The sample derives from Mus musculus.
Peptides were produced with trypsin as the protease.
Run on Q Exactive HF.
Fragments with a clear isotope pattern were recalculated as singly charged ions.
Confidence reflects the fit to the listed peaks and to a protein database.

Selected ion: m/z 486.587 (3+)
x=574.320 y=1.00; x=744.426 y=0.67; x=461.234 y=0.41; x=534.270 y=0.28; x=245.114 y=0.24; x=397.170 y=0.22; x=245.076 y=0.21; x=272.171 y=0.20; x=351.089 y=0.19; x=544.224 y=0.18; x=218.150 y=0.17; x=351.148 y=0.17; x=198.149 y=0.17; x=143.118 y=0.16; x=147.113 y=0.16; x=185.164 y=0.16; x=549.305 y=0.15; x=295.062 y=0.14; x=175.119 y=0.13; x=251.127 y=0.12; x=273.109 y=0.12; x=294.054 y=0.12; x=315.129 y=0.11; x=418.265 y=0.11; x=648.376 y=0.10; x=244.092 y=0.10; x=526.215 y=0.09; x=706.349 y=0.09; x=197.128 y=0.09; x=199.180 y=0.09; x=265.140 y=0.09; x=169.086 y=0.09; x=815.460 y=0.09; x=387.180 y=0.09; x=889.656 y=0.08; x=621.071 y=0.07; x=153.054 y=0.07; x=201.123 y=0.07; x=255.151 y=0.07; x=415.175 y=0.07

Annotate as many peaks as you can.
147.113 is y1; 201.123 is y2-NH3; 218.150 is y2; 244.092 is int NE; 245.076 is int DE; 315.129 is int NEA; 397.170 is b4-H2O; 461.234 is y4; 526.215 is b5-H2O; 544.224 is b5; 574.320 is y5; 744.426 is y7; 815.460 is y8

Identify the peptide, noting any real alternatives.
{"EGLDEVAGIINEAK": "99%"}